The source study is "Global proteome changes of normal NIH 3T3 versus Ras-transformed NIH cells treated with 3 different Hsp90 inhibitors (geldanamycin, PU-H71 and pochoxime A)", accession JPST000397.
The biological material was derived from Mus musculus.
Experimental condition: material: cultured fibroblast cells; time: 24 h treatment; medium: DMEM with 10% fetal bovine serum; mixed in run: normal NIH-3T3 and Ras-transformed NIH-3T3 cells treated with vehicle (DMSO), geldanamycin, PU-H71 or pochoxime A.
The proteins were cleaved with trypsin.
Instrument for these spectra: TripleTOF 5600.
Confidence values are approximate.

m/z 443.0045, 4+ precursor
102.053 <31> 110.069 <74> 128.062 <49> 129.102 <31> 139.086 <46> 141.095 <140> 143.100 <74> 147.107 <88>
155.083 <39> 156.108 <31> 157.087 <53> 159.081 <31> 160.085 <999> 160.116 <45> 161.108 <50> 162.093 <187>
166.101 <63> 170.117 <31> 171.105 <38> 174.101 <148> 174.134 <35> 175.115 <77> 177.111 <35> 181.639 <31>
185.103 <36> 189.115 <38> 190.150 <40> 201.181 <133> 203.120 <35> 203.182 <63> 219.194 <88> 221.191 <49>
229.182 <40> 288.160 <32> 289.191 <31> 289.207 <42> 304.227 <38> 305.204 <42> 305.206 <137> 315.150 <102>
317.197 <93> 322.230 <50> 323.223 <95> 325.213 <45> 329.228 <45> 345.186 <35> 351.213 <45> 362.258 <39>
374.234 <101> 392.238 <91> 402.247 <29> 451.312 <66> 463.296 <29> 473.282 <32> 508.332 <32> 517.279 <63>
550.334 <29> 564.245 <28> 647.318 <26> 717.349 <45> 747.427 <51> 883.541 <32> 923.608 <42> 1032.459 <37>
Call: [+304.2054]-SVK[+304.2054]EAEDNIR
Estimated confidence: 90%
Molecular formula: C61[13C]14H129N21[15N]2O25
Calculated mass: 1767.9940 Da
Mass error: -2.9 ppm
Share of listed intensity explained: 11%
Cleavages seen: 6 of 9
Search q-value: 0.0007
Protein match: Prefoldin subunit 1 (Pfdn1, Q9CWM4)
Protein positions: 104-113
Peak assignments: 102.053 imm(E); 175.115 y1; 315.150 y5-NH3++; 392.238 b1; 402.247 y3; 517.279 y4; 717.349 y6; 923.608 b3